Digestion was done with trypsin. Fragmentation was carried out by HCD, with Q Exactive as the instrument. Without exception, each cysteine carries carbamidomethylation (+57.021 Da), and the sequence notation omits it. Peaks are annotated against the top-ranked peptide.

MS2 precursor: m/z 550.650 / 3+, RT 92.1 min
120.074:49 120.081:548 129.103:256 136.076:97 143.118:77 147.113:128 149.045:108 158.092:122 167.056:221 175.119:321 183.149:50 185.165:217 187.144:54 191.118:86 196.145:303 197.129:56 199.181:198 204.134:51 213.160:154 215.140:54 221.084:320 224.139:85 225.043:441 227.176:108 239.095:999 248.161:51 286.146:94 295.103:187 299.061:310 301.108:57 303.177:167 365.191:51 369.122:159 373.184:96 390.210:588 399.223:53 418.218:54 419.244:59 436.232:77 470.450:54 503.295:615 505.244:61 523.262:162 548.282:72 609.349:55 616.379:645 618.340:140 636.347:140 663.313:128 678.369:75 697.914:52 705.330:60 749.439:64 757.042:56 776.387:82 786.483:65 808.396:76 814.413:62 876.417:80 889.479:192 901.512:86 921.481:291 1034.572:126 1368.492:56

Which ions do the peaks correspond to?
175.119  y1 +R
303.177  y3 +GA
390.210  y4 +S
503.295  y5 +L
616.379  y6 +L
786.483  y8 +GI
901.512  y9 +D
365.191  b3 +LNH
436.232  b4 +A
523.262  b5 +S
636.347  b6 +I
749.439  b7 +I
921.481  b9 +DG
1034.572  b10 +I
158.092  y1-NH3
373.184  y4-NH3
418.218  b4-H2O
618.340  b6-H2O
399.223  internal IIDG

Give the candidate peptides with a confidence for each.
1) LNHASIIDGILLSGAR (confidence 0.99)

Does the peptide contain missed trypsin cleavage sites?
No missed cleavages.

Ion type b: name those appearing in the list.
b3, b4, b5, b6, b7, b9 and b10.

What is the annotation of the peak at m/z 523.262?
m/z 523.262: b5, the first 5 residues (LNHAS), charge 1+.

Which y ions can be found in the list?
y1, y3, y4, y5, y6, y8 and y9.